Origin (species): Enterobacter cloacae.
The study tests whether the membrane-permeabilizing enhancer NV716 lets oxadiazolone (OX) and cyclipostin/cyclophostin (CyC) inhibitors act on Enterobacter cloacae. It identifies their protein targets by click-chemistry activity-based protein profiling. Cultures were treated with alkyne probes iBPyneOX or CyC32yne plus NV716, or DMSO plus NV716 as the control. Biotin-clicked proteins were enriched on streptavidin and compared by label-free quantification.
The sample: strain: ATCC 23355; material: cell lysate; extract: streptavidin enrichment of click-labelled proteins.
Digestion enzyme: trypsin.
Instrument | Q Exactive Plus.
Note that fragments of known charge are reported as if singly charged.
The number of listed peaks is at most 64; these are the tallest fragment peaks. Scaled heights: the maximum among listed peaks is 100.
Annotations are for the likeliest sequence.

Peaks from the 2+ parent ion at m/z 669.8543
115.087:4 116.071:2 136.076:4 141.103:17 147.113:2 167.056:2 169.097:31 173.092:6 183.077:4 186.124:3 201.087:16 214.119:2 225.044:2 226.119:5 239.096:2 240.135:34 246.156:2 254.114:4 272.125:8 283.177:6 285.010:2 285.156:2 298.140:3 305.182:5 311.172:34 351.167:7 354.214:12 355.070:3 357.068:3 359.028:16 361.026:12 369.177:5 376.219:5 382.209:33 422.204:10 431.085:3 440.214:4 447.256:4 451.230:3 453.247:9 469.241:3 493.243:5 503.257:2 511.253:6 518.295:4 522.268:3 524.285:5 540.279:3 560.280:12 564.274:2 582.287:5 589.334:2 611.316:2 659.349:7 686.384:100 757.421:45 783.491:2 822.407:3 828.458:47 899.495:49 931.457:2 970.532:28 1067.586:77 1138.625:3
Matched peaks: y1 at 147.113, y3 at 305.182, y4 at 376.219, y5 at 447.256, y6 at 518.295, y7 at 589.334, y8 at 686.384, y9 at 757.421, y10 at 828.458, y11 at 899.495, y12 at 970.532, y13 at 1067.586, y14 at 1138.625, b2 at 201.087, b3 at 272.125, b4 at 369.177, b5 at 440.214, b6 at 511.253, b7 at 582.287, b2-H2O at 183.077, b3-H2O at 254.114, b4-H2O at 351.167, b5-H2O at 422.204, b6-H2O at 493.243, b7-H2O at 564.274, a2 at 173.092, internal AP-CO at 141.103, internal AP at 169.097, internal AAA at 214.119, internal AAP at 240.135, internal AAAA at 285.156, internal AAPA at 311.172, internal PAAAA at 382.209, internal PAAAAS at 469.241
Sequence: EAAPAAAAPAAAASAK, probability 0.99
Formula: C57H95N17O20
Theoretical neutral mass: 1337.6939 Da
Bond coverage: 13 of 15
Protein match: Acetyltransferase component of pyruvate dehydrogenase complex (aceF, A0A7H8U924)
Protein positions: 92-107